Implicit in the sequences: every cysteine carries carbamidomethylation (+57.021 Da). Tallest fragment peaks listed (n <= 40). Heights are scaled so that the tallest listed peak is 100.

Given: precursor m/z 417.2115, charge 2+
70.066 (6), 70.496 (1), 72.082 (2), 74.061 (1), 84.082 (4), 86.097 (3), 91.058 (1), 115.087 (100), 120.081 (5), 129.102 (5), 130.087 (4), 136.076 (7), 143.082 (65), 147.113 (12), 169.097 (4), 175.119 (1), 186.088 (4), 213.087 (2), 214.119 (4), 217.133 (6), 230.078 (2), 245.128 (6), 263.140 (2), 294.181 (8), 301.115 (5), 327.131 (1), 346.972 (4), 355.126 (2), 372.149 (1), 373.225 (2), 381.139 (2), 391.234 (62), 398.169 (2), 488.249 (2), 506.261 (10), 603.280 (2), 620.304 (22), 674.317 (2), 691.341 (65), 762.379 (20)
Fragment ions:
147.11	y1
294.18	y2
391.23	y3
506.26	y4
620.30	y5
691.34	y6
762.38	y7
143.08	b2
214.12	b3
129.10	y1-18
130.09	y1-17
373.23	y3-18
488.25	y4-18
603.28	y5-17
674.32	y6-17
115.09	a2
186.09	AN internal
213.09	DP internal
217.13	PF-28 internal
230.08	ND internal
245.13	PF internal
301.12	AND internal
327.13	NDP internal
372.15	AAND internal
398.17	ANDP internal
70.07	immonium P
84.08	immonium K-17
120.08	immonium F
Leading candidate: AAANDPFK
Conf.: firm, 99%
Mass error: +0.6 ppm; Matched intensity: 94%; Bond coverage: 7 of 7; Protein: SusC-like TonB-dependent receptor (Fjoh_0403, A5FMY7); Residues the ladder does not order: none

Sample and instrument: Organism: Flavobacterium johnsoniae. Recorded for this sample: strain: CJ1827 (streptomycin-resistant derivative of ATCC 17061); material: cell lysate; medium: Casitone Yeast Extract (CYE); extract: anti-GFP co-immunoprecipitation after DSSO cross-linking. Digestion: trypsin. Source instrument: Q Exactive Plus. Fragment peaks have been charge-reduced to 1+ wherever their charge could be determined.